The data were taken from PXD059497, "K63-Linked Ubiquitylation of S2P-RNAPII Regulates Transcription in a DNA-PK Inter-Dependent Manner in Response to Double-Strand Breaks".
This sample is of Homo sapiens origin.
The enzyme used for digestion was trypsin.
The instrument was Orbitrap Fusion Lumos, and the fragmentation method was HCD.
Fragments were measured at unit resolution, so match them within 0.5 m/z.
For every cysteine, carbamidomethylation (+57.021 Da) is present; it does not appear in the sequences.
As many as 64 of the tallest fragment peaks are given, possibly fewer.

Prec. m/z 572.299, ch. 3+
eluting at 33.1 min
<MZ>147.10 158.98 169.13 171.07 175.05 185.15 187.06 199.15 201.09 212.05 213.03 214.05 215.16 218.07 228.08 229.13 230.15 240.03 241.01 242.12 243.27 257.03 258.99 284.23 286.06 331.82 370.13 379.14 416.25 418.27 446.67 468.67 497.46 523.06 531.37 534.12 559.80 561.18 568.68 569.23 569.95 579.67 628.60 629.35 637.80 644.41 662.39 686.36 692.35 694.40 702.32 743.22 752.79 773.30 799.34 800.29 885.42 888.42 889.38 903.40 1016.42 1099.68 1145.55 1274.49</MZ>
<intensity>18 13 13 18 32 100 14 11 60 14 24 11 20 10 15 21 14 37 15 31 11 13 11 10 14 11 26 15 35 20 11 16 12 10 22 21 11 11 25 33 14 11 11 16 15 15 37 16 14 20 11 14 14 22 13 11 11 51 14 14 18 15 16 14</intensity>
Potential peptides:
1) LVDIEEKDELDLQR: 99%
Bond coverage: 11 of 13
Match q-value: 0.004
Neutral mass: 1713.875 Da
Peak labels: 185.15 (a2), 888.42 (y7), 416.25 (y3), 175.05 (y1), 213.03 (b2), 773.30 (y6), 531.37 (y4), 694.40 (y11++), 1016.42 (y8), 1145.55 (y9), 637.80 (y10++), 644.41 (y5), 1274.49 (y10), 889.38 (y7 13C)